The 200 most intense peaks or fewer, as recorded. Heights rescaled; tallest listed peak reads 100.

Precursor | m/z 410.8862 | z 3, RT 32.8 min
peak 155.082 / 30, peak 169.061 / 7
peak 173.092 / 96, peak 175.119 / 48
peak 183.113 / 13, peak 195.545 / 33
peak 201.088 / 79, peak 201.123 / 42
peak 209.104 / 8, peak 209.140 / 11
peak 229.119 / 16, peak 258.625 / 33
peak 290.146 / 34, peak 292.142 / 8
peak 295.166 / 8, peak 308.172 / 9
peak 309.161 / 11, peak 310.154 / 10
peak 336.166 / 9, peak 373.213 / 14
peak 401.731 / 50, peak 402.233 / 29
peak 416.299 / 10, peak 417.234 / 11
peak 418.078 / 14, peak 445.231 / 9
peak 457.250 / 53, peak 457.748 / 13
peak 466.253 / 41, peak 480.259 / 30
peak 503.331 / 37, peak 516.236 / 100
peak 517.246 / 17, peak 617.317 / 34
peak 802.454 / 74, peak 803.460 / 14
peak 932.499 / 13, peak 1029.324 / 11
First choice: AEVEGGGQSLRK (very strong, 99%)
Formula: C50H87N17O19 | Theoretical neutral mass: 1229.6364 Da | Share of listed intensity explained: 53% | Cleavages seen: 5 of 11 | Species: Ruegeria pomeroyi | Measured neutral mass: 1229.637 Da | Residues whose order the peaks leave open: A1-E2, G5-Q8, L10-K12
Peak assignments: {"416.299": "y3", "503.331": "y4", "802.454": "y8", "401.731": "y8^2+", "466.253": "y9^2+", "201.088": "b2", "457.250": "y9-18^2+", "173.092": "a2", "183.113": "int SL-18", "201.123": "int SL", "229.119": "int EV", "402.233": "y8^2+ M+1", "457.748": "y9-18^2+ M+1", "803.460": "y8 M+1"}

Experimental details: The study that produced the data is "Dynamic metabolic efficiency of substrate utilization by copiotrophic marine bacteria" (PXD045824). Species listed for the study: Alteromonas macleodii and Ruegeria pomeroyi DSS-3. Sample conditions: strain: DSS-3; material: cells; medium: acetate. Enzyme: trypsin. The mass spectrometer was Orbitrap Fusion.